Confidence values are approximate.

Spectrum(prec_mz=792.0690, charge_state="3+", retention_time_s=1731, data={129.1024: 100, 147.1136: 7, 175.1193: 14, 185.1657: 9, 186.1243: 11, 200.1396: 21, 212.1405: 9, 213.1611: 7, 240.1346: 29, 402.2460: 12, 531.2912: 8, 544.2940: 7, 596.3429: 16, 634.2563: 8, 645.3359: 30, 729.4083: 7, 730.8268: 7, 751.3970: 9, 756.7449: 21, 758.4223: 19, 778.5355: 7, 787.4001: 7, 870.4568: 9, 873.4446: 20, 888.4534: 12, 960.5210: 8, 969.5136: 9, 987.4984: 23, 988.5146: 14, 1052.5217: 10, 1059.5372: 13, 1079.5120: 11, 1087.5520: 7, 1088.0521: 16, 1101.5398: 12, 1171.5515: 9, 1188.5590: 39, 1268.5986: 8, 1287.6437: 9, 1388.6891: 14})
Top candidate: [+57.0215]-AKPDFKELTVSNNDINEAGVR (very weak); else AKPDFK[+57.0215]ELTVSNNDINEAGVR (very weak); else AK[+57.0215]PDFKELTVSNNDINEAGVR (very weak); else AKPDFKE[+57.0215]LTVSNNDINEAGVR (very weak)
Neutral mass: 2373.185 Da
Fragment ions, assuming the first:
  175.1193 y1
  240.1346 b2-NH3
  402.2460 y4
  531.2912 y5
  544.2940 b9 2+
  645.3359 y6
  751.3970 b13 2+
  758.4223 y7
  873.4446 b7
  969.5136 b8-NH3
  987.4984 y9
  1059.5372 y19 2+
  1101.5398 y10
  1171.5515 y11-NH3
  1188.5590 y11
  1287.6437 y12
  1388.6891 y13

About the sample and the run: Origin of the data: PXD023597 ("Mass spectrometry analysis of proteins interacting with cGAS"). Biological source: Homo sapiens. Experimental condition: strain: HEK293A; material: cell lysate immunoprecipitate; extract: S-protein agarose pull-down, SDS-PAGE gel slices, trypsin digest. Enzymatic digestion was performed using trypsin. Measured on LTQ Orbitrap Elite (HCD).